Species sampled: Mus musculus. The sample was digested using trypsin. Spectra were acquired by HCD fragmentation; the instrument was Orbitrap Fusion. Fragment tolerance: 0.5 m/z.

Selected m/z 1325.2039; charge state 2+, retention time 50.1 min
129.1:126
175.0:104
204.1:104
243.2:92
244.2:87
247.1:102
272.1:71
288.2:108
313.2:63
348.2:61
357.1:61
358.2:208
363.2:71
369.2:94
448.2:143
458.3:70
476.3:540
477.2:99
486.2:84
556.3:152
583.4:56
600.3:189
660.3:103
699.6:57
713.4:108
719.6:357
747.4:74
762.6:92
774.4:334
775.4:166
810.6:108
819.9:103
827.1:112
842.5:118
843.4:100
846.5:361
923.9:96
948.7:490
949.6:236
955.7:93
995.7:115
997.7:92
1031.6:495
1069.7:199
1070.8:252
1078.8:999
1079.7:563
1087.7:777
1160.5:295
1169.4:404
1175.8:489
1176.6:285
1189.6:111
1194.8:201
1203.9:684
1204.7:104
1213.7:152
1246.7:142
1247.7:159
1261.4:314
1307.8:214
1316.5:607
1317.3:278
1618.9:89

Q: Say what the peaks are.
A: 1087.7 (y20^2), 1203.9 (b22^2), 1316.5 (precursor-H2O^2), 476.3 (b4), 1031.6 (b10), 1169.4 (y21^2), 846.5 (b8), 1261.4 (y23^2), 358.2 (y3), 600.3 (y5), 1247.7 (a12), 556.3 (b5-NH3), 448.2 (a4), 1246.7 (y11), 129.1 (y1-H2O), 842.5 (y7), 995.7 (y18^2), 1189.6 (y10), 713.4 (y6), 660.3 (b6), 477.2 (b4+i), 955.7 (y8), 1618.9 (y14), 244.2 (y2), 486.2 (y4), 747.4 (b7), 458.3 (b4-H2O), 313.2 (b3), 583.4 (y5-NH3)

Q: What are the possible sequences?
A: KALYPSSVGQPFQGAYLEINKNPK 99%

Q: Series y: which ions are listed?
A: y2, y3, y4, y5, y6, y7, y8, y10, y11, y14, y18, y20, y21 and y23.

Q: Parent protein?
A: Unconventional myosin-Ib (Myo1b, P46735), residues 923 to 946.

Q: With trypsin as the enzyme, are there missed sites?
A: The missed-cleavage count is 2, with no cut after K1 and K21.